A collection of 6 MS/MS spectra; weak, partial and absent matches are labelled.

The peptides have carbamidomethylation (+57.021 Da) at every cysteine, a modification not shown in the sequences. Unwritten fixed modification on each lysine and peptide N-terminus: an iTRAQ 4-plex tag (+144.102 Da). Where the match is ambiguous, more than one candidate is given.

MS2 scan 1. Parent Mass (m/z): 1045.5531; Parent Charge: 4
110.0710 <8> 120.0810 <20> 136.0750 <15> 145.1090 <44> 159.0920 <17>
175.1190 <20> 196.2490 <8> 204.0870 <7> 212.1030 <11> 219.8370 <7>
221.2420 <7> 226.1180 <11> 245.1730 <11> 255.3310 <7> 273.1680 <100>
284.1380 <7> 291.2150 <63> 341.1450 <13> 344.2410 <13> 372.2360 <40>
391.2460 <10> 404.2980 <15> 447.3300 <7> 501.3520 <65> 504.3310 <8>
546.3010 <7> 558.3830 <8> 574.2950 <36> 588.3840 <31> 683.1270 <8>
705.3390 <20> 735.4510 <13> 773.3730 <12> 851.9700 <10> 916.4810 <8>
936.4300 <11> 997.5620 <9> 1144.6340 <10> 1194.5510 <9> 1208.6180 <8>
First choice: no reliable match

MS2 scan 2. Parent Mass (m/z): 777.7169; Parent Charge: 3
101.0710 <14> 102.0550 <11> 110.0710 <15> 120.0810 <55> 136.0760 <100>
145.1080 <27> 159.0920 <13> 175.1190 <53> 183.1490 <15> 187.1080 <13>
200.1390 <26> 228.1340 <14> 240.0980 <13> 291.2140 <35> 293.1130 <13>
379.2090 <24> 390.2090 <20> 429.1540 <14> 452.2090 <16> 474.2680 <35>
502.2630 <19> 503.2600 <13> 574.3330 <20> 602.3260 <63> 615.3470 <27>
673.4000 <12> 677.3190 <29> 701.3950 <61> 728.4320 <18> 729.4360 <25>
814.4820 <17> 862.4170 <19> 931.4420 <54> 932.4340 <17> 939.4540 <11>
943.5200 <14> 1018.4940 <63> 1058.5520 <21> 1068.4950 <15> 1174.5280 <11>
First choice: not identified

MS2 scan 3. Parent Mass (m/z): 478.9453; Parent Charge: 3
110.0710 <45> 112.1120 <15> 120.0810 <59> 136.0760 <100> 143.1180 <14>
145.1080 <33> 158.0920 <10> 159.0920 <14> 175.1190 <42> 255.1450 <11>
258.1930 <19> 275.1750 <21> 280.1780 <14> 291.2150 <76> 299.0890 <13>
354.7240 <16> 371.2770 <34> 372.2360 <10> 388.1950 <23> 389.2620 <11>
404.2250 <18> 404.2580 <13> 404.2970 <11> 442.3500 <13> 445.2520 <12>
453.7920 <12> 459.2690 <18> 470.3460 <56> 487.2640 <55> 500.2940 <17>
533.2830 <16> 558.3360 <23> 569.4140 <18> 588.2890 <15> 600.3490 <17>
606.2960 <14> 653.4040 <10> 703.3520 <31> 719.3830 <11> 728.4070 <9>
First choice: ISNM(+15.99)ISPAGIK (prob. 75%); or other (prob. 25%)
Marked peaks:
110.0710 <45> [?] 112.1120 <15> [?] 120.0810 <59> [?] 136.0760 <100> [?] 143.1180 <14> [?]
145.1080 <33> [intact tag] 158.0920 <10> [?] 159.0920 <14> [?] 175.1190 <42> [?] 255.1450 <11> [?]
258.1930 <19> [b(1)] 275.1750 <21> [?] 280.1780 <14> [?] 291.2150 <76> [y(1)] 299.0890 <13> [?]
354.7240 <16> [?] 371.2770 <34> [?] 372.2360 <10> [?] 388.1950 <23> [?] 389.2620 <11> [?]
404.2250 <18> [?] 404.2580 <13> [?] 404.2970 <11> [y(2)] 442.3500 <13> [?] 445.2520 <12> [?]
453.7920 <12> [?] 459.2690 <18> [b(3)] 470.3460 <56> [?] 487.2640 <55> [?] 500.2940 <17> [?]
533.2830 <16> [?] 558.3360 <23> [?] 569.4140 <18> [?] 588.2890 <15> [b(4)-H2O] 600.3490 <17> [?]
606.2960 <14> [b(4)] 653.4040 <10> [?] 703.3520 <31> [?] 719.3830 <11> [b(5)] 728.4070 <9> [?]

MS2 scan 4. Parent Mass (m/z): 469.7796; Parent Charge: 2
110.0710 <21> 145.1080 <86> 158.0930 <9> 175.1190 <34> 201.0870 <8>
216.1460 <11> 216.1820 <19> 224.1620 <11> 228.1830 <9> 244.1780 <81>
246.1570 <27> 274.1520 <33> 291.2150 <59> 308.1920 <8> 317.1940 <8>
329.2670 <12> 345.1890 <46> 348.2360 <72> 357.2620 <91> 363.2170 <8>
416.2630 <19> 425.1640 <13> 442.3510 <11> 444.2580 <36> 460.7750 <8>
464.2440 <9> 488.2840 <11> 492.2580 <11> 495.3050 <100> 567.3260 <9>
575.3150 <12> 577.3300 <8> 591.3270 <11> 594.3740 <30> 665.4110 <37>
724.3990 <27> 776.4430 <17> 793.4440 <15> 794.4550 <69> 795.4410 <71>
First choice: unassigned

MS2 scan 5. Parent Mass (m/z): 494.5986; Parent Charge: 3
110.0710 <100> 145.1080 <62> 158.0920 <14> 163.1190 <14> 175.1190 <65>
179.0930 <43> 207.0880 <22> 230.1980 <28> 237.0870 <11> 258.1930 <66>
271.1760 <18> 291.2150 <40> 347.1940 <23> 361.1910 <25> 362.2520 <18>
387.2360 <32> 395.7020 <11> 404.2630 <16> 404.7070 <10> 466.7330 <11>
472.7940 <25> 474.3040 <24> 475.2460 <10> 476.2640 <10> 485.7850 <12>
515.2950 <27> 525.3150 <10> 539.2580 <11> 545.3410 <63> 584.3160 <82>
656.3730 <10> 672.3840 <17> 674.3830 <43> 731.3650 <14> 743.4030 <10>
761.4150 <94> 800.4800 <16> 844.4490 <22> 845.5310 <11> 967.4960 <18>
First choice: unknown

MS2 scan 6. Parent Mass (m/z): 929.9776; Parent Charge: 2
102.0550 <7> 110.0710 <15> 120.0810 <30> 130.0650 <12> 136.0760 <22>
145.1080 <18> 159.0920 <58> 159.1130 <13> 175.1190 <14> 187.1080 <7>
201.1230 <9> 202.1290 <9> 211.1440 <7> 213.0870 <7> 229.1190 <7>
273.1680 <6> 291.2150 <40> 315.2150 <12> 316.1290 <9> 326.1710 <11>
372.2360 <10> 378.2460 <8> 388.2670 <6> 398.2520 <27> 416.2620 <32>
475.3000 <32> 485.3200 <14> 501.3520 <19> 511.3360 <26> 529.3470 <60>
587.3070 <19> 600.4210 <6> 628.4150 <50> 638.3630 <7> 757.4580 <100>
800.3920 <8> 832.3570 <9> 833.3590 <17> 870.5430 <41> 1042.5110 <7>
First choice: no reliable match

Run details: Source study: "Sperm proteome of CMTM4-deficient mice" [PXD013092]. Sampled organism(s): Mus musculus. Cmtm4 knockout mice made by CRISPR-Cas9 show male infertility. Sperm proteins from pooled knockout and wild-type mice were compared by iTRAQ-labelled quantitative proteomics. Sample details: material: sperm; itraq mix: Cmtm4 knockout and wild type. The proteins were cleaved with trypsin. The mass spectrometer used for acquisition was Q Exactive.